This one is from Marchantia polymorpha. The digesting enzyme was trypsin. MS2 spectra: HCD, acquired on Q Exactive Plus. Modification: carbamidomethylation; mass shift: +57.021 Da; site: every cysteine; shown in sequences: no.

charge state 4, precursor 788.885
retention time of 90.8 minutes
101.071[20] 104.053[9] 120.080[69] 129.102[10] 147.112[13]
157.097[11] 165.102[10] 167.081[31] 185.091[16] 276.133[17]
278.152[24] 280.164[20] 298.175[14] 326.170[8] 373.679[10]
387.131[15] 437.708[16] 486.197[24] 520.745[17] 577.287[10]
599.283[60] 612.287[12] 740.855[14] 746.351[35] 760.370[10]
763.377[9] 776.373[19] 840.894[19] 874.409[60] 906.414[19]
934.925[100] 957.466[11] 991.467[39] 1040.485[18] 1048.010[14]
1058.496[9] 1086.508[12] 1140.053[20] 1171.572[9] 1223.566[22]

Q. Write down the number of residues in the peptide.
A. 28 residues.

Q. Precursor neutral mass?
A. (m/z − 1.00728) × 4 = 3151.511 Da.

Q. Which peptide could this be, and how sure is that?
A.
1. CPEVLFQPSLIGMEASGIHETTYNSIMK, probability 90%
2. PCEVLFQPSLIGMEASGIHETTYNSIMK, probability 10%
The order of two neighbouring residues is in doubt.

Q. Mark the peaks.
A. y1 (147.11) | y2 (278.15) | y8 (957.47) | y9 (1086.51) | y10 (1223.57) | y10^2 (612.29) | y13^2 (740.86) | y14^2 (776.37) | y15^2 (840.89) | y16^2 (906.41) | y17^2 (934.93) | y18^2 (991.47) | y19^2 (1048.01) | y21^2 (1140.05) | y21^3 (760.37) | b3 (387.13) | b4 (486.20) | b5 (599.28) | b6 (746.35) | b7 (874.41) | b9 (1058.50) | b10 (1171.57) | y1-H2O (129.10) | b9-H2O (1040.49) | internal-PS-CO (157.10) | internal-PS-H2O (167.08) | internal-PS (185.09) | internal-FQ (276.13) | internal-PSL-H2O (280.16) | internal-PSL (298.18) | internal-PEV (326.17) | Imm-Q (101.07) | Imm-M (104.05) | Imm-F (120.08)

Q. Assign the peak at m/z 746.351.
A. The peak at m/z 746.351 is assigned to b6, which represents the first 6 residues (CPEVLF), charge 1+.